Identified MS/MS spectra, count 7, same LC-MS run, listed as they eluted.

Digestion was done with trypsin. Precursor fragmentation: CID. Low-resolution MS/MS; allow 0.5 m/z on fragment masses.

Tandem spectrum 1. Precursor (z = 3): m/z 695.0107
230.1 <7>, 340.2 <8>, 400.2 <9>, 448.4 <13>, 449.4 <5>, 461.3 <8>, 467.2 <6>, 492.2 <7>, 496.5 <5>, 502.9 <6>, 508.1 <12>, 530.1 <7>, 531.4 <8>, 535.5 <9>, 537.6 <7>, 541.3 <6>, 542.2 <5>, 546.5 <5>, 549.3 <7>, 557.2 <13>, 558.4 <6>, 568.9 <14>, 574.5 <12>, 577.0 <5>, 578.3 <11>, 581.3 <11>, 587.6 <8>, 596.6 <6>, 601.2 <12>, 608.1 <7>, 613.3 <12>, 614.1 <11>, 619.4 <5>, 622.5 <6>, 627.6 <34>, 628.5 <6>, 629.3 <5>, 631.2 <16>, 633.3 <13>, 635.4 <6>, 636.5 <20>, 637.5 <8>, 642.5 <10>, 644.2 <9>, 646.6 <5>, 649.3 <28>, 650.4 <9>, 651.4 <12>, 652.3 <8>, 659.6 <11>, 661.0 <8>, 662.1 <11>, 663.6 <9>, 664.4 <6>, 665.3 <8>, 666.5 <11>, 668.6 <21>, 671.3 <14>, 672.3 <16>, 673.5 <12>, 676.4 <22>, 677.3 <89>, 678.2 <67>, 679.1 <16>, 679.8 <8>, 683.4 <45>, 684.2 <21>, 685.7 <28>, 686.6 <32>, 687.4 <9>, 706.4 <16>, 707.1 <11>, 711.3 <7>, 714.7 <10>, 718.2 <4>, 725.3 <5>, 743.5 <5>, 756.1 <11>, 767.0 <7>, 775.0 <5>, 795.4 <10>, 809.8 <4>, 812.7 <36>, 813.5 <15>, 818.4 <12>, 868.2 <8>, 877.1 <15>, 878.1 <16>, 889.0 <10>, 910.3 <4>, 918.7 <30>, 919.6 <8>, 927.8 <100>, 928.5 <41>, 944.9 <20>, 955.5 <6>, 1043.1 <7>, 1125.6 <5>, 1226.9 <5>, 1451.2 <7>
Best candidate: TQTQNVADRTGVYNSSVSR (99%)
Matched intensity: 28%
Source protein: Uncharacterized protein (SAMN02745229_04124, A0A1M6GQI3)
Species: Butyrivibrio fibrisolvens
Fragment matches: 230.1 (b2); 448.4 (y4); 449.4 (y4 M+1); 508.1 (b9++); 535.5 (y10++); 549.3 (b10-H2O++); 613.3 (y11++); 627.6 (b12-H2O++); 636.5 (b12++); 649.3 (y6); 650.4 (y6 M+1); 672.3 (b6); 706.4 (y13++); 725.3 (b7-H2O); 743.5 (b7); 756.1 (y14++); 775.0 (b14++); 795.4 (y7-NH3); 812.7 (y15++ or y7); 818.4 (b15++); 877.1 (y16++); 927.8 (y17++)

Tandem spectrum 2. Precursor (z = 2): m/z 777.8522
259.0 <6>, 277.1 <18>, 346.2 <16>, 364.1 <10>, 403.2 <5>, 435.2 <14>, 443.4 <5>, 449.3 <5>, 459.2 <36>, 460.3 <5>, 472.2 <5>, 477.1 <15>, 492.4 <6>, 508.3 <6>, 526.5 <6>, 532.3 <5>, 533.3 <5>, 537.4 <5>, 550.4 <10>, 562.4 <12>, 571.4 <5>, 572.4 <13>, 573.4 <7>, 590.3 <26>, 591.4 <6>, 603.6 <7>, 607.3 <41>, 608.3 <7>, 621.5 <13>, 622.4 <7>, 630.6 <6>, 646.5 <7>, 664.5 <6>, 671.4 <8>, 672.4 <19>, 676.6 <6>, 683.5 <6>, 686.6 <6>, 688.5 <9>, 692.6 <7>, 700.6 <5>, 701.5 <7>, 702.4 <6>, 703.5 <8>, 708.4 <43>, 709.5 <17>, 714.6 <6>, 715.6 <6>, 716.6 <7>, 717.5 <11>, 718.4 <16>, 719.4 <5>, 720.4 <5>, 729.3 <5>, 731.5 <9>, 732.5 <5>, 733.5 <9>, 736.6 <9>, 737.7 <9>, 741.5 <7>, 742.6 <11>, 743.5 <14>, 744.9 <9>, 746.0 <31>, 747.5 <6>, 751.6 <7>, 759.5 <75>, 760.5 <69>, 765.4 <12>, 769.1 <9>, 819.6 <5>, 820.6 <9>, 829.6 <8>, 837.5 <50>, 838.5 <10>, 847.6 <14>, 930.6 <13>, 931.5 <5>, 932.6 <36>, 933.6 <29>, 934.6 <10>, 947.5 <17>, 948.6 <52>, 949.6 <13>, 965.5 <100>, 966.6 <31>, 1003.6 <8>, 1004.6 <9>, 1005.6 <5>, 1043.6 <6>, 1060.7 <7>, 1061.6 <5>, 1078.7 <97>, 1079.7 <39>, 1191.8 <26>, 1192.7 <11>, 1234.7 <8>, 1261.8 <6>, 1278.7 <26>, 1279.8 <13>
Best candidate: M(+15.99)ESIIQETGDNSSK (99%)
Matched intensity: 58%
Source protein: Multiple sugar transport system permease protein (SAMN02745229_00846, A0A1M5V309)
Species: Butyrivibrio fibrisolvens
Fragment matches: 259.0 (b2-H2O); 277.1 (b2); 346.2 (b3-H2O); 364.1 (b3); 435.2 (y4); 449.3 (a4); 459.2 (b4-H2O); 460.3 (b4-H2O M+1); 477.1 (b4); 532.3 (y5-H2O); 550.4 (y5); 562.4 (a5); 572.4 (b5-H2O); 573.4 (b5-H2O M+1); 590.3 (b5 or y6-NH3); 607.3 (y6); 608.3 (y6 M+1); 700.6 (b6-H2O); 701.5 (b6-NH3); 708.4 (y7); 709.5 (y7 M+1); 718.4 (b6); 719.4 (b6 M+1); 769.1 (precursor-H2O++); 829.6 (b7-H2O); 837.5 (y8); 838.5 (y8 M+1); 847.6 (b7); 930.6 (b8-H2O); 947.5 (y9-H2O); 948.6 (b8); 949.6 (b8 M+1); 965.5 (y9); 966.6 (y9 M+1); 1060.7 (y10-H2O); 1078.7 (y10); 1079.7 (y10 M+1); 1191.8 (y11); 1192.7 (y11 M+1); 1234.7 (b11); 1278.7 (y12); 1279.8 (y12 M+1)

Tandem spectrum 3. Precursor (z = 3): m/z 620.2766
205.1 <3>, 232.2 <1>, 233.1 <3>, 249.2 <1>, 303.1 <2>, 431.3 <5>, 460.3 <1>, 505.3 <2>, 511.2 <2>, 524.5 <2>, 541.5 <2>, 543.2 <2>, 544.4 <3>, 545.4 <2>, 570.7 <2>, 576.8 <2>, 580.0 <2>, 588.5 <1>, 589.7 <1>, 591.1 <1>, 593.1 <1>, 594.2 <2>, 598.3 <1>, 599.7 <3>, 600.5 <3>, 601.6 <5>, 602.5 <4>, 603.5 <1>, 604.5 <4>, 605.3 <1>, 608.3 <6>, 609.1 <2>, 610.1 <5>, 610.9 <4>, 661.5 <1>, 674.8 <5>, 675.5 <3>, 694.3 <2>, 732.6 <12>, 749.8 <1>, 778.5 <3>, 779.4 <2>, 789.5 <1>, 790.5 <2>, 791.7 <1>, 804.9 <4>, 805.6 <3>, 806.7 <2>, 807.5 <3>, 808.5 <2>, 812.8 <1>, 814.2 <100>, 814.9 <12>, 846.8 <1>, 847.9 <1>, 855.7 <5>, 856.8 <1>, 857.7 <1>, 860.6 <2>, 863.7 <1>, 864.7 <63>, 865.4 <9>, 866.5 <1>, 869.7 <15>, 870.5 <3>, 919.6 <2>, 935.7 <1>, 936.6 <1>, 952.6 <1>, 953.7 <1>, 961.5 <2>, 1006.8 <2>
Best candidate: MTYDDGEKEEYHLTK (99%)
Matched intensity: 54%
Source protein: DNA-directed RNA polymerase subunit beta (rpoB, A0A1M5ZRY5)
Species: Butyrivibrio fibrisolvens
Fragment matches: 205.1 (a2); 233.1 (b2); 599.7 (b10++); 674.8 (y11++); 732.6 (y12++); 804.9 (y13-H2O++); 814.2 (y13++); 864.7 (y14++)

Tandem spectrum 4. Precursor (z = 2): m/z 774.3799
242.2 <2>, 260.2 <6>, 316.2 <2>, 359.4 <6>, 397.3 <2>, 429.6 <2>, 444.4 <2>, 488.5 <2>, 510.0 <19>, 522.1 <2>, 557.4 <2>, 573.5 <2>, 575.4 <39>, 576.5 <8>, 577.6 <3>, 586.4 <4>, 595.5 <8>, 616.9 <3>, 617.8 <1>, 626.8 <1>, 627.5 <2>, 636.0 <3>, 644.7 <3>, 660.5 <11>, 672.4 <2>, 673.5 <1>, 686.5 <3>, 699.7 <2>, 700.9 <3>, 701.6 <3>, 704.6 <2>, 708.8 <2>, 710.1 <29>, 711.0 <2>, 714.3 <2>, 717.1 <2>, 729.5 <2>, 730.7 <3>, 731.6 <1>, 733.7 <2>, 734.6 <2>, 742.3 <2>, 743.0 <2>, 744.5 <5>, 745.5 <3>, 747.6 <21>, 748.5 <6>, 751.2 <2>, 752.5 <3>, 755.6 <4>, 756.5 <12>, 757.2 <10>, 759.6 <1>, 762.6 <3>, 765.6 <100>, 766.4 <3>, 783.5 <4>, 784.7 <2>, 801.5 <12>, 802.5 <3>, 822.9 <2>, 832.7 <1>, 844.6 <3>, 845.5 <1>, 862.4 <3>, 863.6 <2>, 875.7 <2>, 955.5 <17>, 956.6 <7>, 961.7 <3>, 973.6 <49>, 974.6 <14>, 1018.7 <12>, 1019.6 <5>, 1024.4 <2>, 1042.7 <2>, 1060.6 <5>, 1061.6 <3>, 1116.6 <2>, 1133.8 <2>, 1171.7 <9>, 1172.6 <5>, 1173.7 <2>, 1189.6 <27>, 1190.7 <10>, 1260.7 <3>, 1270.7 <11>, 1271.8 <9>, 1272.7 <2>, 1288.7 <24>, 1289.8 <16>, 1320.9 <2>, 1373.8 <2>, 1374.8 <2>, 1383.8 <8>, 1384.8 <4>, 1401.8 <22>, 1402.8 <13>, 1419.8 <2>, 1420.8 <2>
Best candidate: EVSVDRDGDSEVLK (99%)
Matched intensity: 76%
Source protein: Ig-like domain (Group 3) (SAMN02745229_03264, A0A1M6C3D4)
Species: Butyrivibrio fibrisolvens
Fragment matches: 260.2 (y2); 316.2 (b3); 359.4 (y3); 488.5 (y4); 510.0 (y9++); 575.4 (y5); 576.5 (y5 M+1); 660.5 (y12++); 686.5 (b6); 710.1 (y13++); 747.6 (y7); 748.5 (y7 M+1); 765.6 (precursor-H2O++); 783.5 (b7-H2O); 801.5 (b7); 802.5 (b7 M+1); 844.6 (y8-H2O); 955.5 (b9-H2O); 973.6 (b9); 974.6 (b9 M+1); 1018.7 (y9); 1019.6 (y9 M+1); 1042.7 (b10-H2O); 1060.6 (b10); 1061.6 (b10 M+1); 1133.8 (y10); 1171.7 (b11-H2O); 1189.6 (b11); 1190.7 (b11 M+1); 1260.7 (a12); 1270.7 (b12-H2O); 1271.8 (b12-H2O M+1); 1288.7 (b12); 1289.8 (b12 M+1); 1383.8 (b13-H2O); 1401.8 (b13); 1402.8 (b13 M+1)

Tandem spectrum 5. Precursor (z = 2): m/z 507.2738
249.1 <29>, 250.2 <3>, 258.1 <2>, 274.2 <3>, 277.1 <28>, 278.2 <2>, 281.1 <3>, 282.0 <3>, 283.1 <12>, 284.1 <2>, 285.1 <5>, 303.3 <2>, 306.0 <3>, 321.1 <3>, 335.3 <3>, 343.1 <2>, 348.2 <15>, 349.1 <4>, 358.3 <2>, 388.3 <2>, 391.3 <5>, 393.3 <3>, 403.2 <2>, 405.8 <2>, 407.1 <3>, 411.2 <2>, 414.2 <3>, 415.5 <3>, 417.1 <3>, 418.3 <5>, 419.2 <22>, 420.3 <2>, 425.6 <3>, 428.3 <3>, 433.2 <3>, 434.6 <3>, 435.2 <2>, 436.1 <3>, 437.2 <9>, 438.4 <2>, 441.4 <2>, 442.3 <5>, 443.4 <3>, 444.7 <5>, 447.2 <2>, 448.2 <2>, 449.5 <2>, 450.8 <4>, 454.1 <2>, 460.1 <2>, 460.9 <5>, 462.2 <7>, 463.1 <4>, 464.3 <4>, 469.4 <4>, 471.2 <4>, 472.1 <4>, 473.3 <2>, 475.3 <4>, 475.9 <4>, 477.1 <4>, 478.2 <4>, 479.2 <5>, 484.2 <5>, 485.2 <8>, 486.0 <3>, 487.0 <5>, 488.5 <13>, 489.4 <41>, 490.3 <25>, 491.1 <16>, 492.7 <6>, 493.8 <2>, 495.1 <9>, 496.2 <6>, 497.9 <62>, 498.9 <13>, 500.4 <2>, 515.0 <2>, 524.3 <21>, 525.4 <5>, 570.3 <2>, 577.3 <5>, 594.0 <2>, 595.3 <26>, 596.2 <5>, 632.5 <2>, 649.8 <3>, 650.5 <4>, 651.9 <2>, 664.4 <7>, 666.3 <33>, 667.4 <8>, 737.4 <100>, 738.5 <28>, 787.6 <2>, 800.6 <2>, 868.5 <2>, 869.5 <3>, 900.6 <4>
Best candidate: LYAAASYVR (99%)
Matched intensity: 54%
Source protein: CoA-substrate-specific enzyme activase, putative (SAMN02745229_01675, A0A1M5YTH3)
Species: Butyrivibrio fibrisolvens
Fragment matches: 249.1 (a2); 274.2 (y2); 277.1 (b2); 348.2 (b3); 419.2 (b4); 420.3 (b4 M+1); 437.2 (y3); 438.4 (y3 M+1); 490.3 (b5); 497.9 (precursor-H2O++); 524.3 (y4); 525.4 (y4 M+1); 595.3 (y5); 596.2 (y5 M+1); 666.3 (y6); 667.4 (y6 M+1); 737.4 (y7); 738.5 (y7 M+1)

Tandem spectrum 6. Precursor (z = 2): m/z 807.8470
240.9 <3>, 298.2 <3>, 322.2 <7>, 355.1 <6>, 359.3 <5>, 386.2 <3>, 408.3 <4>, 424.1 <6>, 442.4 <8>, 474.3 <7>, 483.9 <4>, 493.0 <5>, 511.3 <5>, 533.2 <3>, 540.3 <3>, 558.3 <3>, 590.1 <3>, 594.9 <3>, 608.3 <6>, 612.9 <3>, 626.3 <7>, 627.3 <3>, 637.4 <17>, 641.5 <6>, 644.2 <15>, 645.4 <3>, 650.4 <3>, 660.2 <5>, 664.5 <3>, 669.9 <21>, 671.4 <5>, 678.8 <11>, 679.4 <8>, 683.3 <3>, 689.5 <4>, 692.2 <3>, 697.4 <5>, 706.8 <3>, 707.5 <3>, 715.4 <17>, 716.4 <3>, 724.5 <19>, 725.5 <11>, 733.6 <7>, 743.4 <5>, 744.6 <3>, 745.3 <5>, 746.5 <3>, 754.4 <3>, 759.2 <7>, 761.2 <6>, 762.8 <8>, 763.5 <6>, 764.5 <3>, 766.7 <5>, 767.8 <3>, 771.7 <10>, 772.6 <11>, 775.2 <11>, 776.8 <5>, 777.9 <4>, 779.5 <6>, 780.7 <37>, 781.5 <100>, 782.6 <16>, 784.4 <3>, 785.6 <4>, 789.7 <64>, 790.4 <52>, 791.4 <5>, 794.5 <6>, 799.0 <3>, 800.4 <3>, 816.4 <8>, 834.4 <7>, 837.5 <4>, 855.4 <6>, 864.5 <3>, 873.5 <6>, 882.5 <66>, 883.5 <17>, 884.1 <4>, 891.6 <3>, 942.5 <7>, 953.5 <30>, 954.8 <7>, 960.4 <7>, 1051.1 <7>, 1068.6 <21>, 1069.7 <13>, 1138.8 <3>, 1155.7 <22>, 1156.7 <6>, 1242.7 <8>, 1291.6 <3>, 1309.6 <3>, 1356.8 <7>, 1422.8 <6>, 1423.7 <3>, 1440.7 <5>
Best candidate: EEGGSSDATGSYDAIR (99%)
Matched intensity: 51%
Source protein: Raffinose/stachyose/melibiose transport system substrate-binding protein (SAMN02745229_01877, A0A1M5Z072)
Species: Butyrivibrio fibrisolvens
Fragment matches: 298.2 (b3-H2O); 355.1 (b4-H2O); 359.3 (y3); 474.3 (y4); 637.4 (y5); 644.2 (b7-H2O); 645.4 (b7-H2O M+1); 669.9 (y14-H2O++); 678.8 (y14++); 707.5 (y6-NH3); 715.4 (b8-H2O); 716.4 (b8-H2O M+1); 724.5 (y6); 725.5 (y6 M+1); 763.5 (y7-H2O); 781.5 (y7); 782.6 (y7 M+1); 816.4 (b9-H2O); 834.4 (b9); 864.5 (y8-H2O); 873.5 (b10-H2O); 882.5 (y8); 883.5 (y8 M+1); 891.6 (b10); 953.5 (y9); 960.4 (b11-H2O); 1068.6 (y10); 1069.7 (y10 M+1); 1155.7 (y11); 1156.7 (y11 M+1); 1242.7 (y12); 1309.6 (b14-H2O); 1440.7 (b15)

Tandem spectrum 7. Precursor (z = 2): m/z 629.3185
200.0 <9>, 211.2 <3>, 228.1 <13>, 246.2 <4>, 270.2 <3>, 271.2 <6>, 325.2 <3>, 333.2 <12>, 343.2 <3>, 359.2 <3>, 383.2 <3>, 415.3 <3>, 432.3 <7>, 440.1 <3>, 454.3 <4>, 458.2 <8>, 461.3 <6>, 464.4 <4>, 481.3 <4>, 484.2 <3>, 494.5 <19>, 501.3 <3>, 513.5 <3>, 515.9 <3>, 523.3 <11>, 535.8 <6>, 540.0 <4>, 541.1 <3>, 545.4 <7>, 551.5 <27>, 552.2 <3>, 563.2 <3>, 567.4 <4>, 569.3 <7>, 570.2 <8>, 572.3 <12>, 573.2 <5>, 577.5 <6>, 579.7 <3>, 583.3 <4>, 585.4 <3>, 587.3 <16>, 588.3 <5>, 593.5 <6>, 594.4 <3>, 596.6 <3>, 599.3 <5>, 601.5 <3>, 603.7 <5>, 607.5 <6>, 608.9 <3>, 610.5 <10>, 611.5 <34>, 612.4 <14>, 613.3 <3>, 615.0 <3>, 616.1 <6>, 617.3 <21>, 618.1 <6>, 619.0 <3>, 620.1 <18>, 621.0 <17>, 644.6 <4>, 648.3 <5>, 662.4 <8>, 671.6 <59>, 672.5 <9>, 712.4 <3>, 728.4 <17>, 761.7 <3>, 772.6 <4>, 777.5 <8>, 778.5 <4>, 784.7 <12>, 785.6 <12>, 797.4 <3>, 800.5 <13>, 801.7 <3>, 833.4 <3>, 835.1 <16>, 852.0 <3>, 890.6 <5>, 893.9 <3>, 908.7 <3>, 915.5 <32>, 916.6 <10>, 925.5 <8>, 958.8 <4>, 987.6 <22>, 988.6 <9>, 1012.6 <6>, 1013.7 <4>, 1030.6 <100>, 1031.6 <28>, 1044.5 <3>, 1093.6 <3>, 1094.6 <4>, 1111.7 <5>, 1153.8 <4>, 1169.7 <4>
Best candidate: NLDDEPIQSVK (99%)
Matched intensity: 45%
Source protein: Putative cell wall binding repeat-containing protein (SAMN02745229_04032, A0A1M6G673)
Species: Butyrivibrio fibrisolvens
Fragment matches: 200.0 (a2); 211.2 (b2-NH3); 228.1 (b2); 246.2 (y2); 325.2 (b3-H2O); 333.2 (y3); 343.2 (b3); 458.2 (b4); 461.3 (y4); 569.3 (b5-H2O); 570.2 (b5-NH3); 572.3 (y10++); 587.3 (b5); 588.3 (b5 M+1); 620.1 (precursor-H2O++); 671.6 (y6); 672.5 (y6 M+1); 797.4 (b7); 800.5 (y7); 915.5 (y8); 916.6 (y8 M+1); 925.5 (b8); 1030.6 (y9); 1031.6 (y9 M+1); 1093.6 (b10-H2O); 1094.6 (b10-NH3); 1111.7 (b10)